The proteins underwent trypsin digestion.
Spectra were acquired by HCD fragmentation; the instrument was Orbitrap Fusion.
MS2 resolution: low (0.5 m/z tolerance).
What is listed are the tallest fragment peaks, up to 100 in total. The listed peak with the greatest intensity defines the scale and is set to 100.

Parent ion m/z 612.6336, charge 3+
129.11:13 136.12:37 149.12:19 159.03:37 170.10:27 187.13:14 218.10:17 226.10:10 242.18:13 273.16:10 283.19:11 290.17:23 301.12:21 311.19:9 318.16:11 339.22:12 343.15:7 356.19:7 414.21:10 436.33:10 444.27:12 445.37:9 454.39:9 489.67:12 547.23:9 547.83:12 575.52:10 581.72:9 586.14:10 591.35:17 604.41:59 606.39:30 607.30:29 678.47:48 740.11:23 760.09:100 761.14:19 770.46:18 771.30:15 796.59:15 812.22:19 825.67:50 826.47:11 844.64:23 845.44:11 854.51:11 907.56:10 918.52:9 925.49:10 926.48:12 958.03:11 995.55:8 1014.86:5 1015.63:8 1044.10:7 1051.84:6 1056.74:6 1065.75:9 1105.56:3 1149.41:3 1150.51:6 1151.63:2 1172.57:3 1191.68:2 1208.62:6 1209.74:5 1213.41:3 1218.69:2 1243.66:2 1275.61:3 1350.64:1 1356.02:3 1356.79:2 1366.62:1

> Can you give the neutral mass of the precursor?
1834.879 Da, calculated as (m/z − 1.00728) × 3.

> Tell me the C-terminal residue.
It is lysine (K).

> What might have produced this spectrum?
  WMYFDDAHVKEIGPK: almost certain

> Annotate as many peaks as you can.
m/z 760.09: y13++
m/z 604.41: y11++
m/z 825.67: y14++
m/z 678.47: y12++
m/z 136.12: immonium Y
m/z 159.03: immonium W
m/z 290.17: a2+
m/z 301.12: y3+
m/z 770.46: y7+
m/z 129.11: y1-H2O+
m/z 489.67: y9++
m/z 318.16: b2+
m/z 283.19: y3-H2O+
m/z 226.10: y2-H2O+
m/z 414.21: y4+
m/z 907.56: y8+
m/z 547.23: y10++
m/z 454.39: y8++
m/z 1208.62: y11+
m/z 1209.74: y11+ isotope
m/z 1275.61: b10-H2O+
m/z 1191.68: y11-NH3+

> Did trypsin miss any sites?
The chain stayed uncut after K10, which makes 1.

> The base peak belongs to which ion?
The signal at m/z 760.09 corresponds to y13++, namely the last 13 residues (YFDDAHVKEIGPK), charge 2+.

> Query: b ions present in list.
b2.